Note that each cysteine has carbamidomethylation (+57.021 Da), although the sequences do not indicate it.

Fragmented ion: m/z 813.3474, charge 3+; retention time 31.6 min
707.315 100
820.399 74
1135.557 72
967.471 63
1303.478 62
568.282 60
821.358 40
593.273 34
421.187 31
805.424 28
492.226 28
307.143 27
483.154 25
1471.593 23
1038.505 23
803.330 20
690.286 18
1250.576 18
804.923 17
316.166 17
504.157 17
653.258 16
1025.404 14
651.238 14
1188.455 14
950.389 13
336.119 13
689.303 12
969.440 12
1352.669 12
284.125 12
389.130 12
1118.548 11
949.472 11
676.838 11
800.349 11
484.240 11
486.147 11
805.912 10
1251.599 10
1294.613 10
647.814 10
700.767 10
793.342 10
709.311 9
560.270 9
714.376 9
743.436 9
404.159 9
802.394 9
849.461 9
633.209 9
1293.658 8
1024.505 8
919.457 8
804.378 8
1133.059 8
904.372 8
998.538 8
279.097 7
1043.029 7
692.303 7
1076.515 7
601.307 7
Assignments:
- 307.14: y2 +CK
- 421.19: y3 +N
- 492.23: y4 +A
- 593.27: y5 +T
- 707.32: y6 +N
- 820.40: y7 +L
- 967.47: y8 +F
- 484.24: y8^2
- 1038.51: y9 +A
- 1135.56: y10 +P
- 568.28: y10^2
- 1250.58: y11 +D
- 389.13: b4
- 504.16: b5 +D
- 1025.40: b10
- 1188.46: b11 +Y
- 1303.48: b12 +D
- 404.16: y3-NH3
- 689.30: y6-H2O
- 690.29: y6-NH3
- 802.39: y7-H2O
- 800.35: y14-H2O^2
- 486.15: b5-H2O
- 633.21: b6-H2O
- 803.33: b8-H2O
- 904.37: b9-CH4SO
- 279.10: internal-YD
- 284.13: internal-DPA
- 316.17: internal-PAF
- 336.12: internal-GYD
- 483.15: internal-M(+15.99)GYD
Candidate sequences:
1. TGDDDFGLM(+15.99)GYDPAFLNTANCK 99%
Error: +0.1 ppm
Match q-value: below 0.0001

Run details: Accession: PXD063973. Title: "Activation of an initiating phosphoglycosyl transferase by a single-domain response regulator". The sample is from Myxococcus xanthus DK 1622. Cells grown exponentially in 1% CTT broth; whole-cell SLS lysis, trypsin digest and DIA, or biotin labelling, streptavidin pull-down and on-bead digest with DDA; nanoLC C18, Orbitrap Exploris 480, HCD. Protease used: trypsin. Acquisition details: instrument Orbitrap Exploris 480, fragmentation HCD.